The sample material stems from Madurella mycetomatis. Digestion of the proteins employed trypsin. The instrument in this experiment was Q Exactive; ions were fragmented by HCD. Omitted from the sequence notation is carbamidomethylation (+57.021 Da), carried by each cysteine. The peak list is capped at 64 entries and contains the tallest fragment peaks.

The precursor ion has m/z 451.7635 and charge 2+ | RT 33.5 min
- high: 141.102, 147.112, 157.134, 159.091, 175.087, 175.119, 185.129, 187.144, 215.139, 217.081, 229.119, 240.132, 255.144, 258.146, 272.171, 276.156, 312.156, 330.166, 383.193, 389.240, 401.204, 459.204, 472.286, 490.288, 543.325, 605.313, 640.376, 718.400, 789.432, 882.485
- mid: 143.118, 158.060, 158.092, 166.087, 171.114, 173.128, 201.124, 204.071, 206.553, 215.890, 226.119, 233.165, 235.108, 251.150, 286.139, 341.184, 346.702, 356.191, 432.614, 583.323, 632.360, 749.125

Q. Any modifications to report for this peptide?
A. No modifications to list.

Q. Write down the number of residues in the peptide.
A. Residue count: 8.

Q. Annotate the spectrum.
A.
y1: 147.112
a2: 157.134
b2: 185.129
y2-H2O: 258.146
y2: 276.156
internal LDT-H2O: 312.156
internal LDT: 330.166
y3: 389.240
internal ALDT: 401.204
y4: 490.288
y5: 605.313
y6: 718.400
y7: 789.432

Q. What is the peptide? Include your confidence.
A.
* IALDTLEK, probability 0.99

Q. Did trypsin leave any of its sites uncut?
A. No site was missed.

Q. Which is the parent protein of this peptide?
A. T-complex protein 1 subunit theta (MMYC01_200270, A0A175WI89), residues 137 to 144.

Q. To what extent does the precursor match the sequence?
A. The m/z should be 451.7633 in theory, so the error is +0.4 ppm.